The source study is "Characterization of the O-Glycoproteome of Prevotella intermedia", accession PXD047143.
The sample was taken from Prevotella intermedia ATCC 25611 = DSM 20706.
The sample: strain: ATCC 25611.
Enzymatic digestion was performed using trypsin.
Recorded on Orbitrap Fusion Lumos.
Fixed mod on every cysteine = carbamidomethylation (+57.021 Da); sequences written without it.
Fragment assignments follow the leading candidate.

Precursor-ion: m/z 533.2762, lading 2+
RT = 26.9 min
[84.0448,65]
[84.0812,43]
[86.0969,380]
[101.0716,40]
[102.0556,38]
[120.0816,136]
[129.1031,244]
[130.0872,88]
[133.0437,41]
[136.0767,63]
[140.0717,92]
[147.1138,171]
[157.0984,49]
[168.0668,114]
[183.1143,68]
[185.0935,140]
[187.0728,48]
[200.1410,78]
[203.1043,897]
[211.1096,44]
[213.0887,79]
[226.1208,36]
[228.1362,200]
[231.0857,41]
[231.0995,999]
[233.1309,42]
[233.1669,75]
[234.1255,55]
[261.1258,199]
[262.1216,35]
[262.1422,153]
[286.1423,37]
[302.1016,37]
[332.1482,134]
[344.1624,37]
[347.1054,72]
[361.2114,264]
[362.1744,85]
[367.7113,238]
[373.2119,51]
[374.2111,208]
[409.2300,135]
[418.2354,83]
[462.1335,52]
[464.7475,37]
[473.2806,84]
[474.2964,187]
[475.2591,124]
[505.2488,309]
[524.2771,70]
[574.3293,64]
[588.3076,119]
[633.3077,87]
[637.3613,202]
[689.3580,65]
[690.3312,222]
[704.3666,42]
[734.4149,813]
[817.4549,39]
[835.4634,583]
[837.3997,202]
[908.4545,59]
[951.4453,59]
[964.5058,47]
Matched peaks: y1 = 147.1138, y2 = 262.1422, y3 = 361.2114, y4 = 474.2964, y5 = 637.3613, y6 = 734.4149, y6^2+ = 367.7113, y7 = 835.4634, y7^2+ = 418.2354, y8 = 964.5058, b2 = 231.0995, b3 = 332.1482, y1-H2O = 129.1031, y1-NH3 = 130.0872, y7-H2O = 817.4549, y7-H2O^2+ = 409.2300, b2-H2O = 213.0887, a2 = 203.1043, p-H2O^2+ = 524.2771, internal PY-CO = 233.1309, internal PY = 261.1258, internal TPY-H2O = 344.1624, internal TPY = 362.1744, internal PYI = 374.2111, internal PYIV = 473.2806, internal TPYI = 475.2591, internal PYIVD = 588.3076, imm. E-H2O = 84.0448, imm. K-NH3 = 84.0812, imm. L/I = 86.0969, imm. E = 102.0556, imm. Y = 136.0767
Match: TETPYIVDK [secure]
Elemental formula: C48H76N10O17 | Calculated monoisotopic mass: 1064.5390 Da | Neutral mass: 1064.538 Da
Probably mixed in: INFGGAPTCK, 2+, precursor 532.76. Ions: b2 = 228.1362, y4 = 505.2488, y6 = 633.3077, y7 = 690.3312, y8 = 837.3997, y9 = 951.4453